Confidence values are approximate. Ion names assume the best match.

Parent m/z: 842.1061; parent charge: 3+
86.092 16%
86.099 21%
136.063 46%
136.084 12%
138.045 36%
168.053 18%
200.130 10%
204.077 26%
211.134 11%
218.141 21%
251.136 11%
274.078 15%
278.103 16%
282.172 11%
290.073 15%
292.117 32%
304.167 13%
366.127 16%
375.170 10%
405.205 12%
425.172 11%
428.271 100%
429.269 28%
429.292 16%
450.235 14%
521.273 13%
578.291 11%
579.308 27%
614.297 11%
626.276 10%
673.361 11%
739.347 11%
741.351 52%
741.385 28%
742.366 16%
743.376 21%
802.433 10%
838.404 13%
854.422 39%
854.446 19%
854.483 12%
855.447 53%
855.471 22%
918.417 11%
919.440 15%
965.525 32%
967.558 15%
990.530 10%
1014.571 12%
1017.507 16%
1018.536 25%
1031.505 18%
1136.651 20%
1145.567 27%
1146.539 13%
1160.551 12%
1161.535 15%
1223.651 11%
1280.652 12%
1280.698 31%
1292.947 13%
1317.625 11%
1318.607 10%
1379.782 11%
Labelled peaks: no assignments
Potential peptides: none found

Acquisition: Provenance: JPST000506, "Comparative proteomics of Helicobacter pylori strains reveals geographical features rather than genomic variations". Conditions of this sample: organism: Helicobacter pylori. Proteolytic enzyme: trypsin.